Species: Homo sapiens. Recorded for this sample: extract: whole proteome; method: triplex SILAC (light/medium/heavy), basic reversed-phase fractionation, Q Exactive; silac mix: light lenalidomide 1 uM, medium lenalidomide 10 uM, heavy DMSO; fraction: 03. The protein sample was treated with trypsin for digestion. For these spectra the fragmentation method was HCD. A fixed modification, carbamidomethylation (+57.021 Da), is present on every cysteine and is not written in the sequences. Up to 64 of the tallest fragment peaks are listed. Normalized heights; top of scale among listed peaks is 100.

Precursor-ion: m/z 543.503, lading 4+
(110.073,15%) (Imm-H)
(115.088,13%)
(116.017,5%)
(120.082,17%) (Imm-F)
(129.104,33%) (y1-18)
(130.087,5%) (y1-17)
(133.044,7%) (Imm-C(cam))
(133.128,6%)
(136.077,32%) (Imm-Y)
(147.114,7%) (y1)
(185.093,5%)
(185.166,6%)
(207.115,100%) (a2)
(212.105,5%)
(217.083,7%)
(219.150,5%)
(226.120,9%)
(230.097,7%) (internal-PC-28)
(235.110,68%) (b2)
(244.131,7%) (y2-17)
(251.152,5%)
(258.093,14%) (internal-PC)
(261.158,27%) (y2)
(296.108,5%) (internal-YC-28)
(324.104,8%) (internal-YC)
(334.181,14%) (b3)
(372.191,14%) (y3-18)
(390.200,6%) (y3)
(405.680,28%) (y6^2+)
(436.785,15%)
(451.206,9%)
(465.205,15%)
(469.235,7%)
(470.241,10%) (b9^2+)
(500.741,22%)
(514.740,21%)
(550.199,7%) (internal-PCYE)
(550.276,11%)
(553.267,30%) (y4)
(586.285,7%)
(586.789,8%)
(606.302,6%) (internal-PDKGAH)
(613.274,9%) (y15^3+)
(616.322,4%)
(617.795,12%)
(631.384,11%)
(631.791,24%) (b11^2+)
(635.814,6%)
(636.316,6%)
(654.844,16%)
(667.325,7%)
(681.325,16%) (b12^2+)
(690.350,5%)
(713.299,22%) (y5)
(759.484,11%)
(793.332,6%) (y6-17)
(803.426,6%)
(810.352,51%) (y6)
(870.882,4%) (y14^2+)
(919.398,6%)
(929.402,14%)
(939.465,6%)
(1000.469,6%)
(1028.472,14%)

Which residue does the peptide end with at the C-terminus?
Lysine [K].

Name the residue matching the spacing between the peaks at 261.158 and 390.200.
Peak-to-peak difference 129.042; matches glutamate (E), residue mass 129.043.

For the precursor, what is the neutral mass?
By the relation M = (m/z − 1.00728) × 4, M is 2169.983 Da.

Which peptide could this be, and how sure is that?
{"SFVPDKGAHYCVPCYENK": "99%"}